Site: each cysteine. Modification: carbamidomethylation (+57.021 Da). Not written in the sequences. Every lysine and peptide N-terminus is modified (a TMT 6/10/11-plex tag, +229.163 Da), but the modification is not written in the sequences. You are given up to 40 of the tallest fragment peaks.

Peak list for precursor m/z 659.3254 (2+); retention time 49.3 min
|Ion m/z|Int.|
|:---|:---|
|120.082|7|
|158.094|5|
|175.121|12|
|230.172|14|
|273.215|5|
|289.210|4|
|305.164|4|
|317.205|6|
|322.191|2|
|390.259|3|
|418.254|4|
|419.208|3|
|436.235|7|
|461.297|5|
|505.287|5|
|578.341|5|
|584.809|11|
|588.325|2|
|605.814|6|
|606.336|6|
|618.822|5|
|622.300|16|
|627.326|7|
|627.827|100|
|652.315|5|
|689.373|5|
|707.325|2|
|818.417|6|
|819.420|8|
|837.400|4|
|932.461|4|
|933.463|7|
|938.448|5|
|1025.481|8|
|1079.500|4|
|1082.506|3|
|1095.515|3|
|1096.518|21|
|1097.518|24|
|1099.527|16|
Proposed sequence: STSTM(ox)ENFR - almost certain, 99%
Modified residues: oxidation on M5
Molecular formula: C51[13C]4H89N14[15N]O20S
Theoretical neutral mass: 1316.6234 Da
Error: +9.8 ppm
Matched intensity: 30%
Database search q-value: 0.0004
Stretches of unproven order: M5-E6
Peaks accounted for: tag ion at 230.172 | y(1) at 175.121 | Imm-F at 120.082 | parent-CH4SO++ at 627.326 | y(3) at 436.235 | b(4) at 606.336 | b(1) at 317.205 | b(6)-CH4SO at 818.417 | b(3) at 505.287 | b(5)-CH4SO at 689.373 | a(4) at 578.341 | y(1)-NH3 at 158.094 | y(2)-NH3 at 305.164 | b(2) at 418.254 | b(7)-CH4SO at 932.461 | a(1) at 289.210 | y(3)-NH3 at 419.208 | a(2) at 390.259 | b(4)-H2O at 588.325 | y(2) at 322.191

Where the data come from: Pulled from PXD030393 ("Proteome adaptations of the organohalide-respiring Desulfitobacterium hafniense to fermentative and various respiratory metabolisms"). The sample under study is from Desulfitobacterium hafniense DCB-2. The sample: strain: DCB-2; material: cells; extract: OFF-Gel peptide fraction; fraction: 07. The digest was prepared with trypsin. Instrument: Orbitrap Fusion Lumos; fragmentation: HCD.